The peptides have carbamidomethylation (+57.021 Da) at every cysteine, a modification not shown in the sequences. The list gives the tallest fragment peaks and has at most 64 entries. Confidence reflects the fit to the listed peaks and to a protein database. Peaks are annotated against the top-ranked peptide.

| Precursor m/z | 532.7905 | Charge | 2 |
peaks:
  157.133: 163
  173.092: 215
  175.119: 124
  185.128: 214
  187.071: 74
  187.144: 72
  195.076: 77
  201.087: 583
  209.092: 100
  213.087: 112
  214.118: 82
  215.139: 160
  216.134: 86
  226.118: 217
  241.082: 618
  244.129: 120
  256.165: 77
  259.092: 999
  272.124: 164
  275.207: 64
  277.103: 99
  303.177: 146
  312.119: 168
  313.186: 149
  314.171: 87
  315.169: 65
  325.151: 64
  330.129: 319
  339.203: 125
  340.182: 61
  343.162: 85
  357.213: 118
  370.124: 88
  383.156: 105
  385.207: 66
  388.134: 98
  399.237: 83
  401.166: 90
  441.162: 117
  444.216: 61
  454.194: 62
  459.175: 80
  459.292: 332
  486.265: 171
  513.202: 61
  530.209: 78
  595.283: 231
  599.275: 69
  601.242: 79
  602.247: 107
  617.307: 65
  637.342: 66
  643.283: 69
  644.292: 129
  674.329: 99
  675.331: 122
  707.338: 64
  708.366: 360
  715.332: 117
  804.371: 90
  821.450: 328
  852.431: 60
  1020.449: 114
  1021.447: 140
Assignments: 175.119 [y1 +R], 303.177 [y2 +Q], 595.283 [y4 +YE], 708.366 [y5 +L], 821.450 [y6 +L], 244.129 [b2 +DK], 357.213 [b3 +L], 226.118 [b2-H2O], 339.203 [b3-H2O], 340.182 [b3-NH3], 216.134 [a2]
First choice: DKLLYEQR
Probability: 0.99
Other possibilities: n/a
PTMs: none | Calculated monoisotopic mass: 1063.5662 Da | Bonds covered: 5 of 7 | Order taken from the database: D1-K2, Y5-E6

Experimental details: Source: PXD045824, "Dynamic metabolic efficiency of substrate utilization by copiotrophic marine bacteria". The study's record names Alteromonas macleodii and Ruegeria pomeroyi DSS-3. Recorded for this sample: strain: DSS-3; material: cells; medium: glucose + acetate. Cleaved with trypsin. Instrument: Orbitrap Fusion.